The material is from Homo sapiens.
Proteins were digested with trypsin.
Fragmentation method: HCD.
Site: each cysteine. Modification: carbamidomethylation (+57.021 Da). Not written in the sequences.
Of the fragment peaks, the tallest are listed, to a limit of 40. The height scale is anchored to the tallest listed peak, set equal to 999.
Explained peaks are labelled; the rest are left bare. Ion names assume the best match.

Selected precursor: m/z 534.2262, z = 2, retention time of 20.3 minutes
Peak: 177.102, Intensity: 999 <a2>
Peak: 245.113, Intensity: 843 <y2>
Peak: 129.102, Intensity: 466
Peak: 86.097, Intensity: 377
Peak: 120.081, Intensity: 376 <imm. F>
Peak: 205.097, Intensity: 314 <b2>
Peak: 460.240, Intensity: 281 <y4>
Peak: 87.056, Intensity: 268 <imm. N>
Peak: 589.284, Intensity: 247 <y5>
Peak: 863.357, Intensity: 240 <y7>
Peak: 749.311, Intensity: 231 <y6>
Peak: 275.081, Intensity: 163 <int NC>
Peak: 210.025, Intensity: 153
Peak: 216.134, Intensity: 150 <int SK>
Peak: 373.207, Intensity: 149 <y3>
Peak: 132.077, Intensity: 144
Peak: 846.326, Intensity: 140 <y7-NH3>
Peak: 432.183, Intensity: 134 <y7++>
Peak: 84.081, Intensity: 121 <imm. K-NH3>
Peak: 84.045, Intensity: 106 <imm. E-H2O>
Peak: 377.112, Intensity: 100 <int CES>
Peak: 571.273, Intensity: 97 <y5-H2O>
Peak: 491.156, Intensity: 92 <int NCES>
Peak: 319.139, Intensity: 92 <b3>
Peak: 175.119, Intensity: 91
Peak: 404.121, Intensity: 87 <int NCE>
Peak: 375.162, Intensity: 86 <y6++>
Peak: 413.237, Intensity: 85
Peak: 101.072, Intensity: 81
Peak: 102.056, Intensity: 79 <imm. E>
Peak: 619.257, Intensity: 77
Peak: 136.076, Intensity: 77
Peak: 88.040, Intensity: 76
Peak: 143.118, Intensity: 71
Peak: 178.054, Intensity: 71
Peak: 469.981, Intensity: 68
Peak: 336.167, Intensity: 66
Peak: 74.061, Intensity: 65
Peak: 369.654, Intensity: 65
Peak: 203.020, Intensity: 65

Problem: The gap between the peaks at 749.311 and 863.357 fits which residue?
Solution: Peak-to-peak difference 114.046; matches asparagine (N), residue mass 114.043.

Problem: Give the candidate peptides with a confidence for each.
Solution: GFNCESKPE
Posterior probability: 0.99
Close rivals: n/a

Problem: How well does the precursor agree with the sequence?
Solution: -1.0 ppm, based on a calculated m/z of 534.2268.

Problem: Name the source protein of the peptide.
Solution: Fibronectin (FN1, P02751), residues 84 to 92.

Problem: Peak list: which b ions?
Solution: b2 and b3.

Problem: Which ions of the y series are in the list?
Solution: y2, y3, y4, y5, y6 and y7.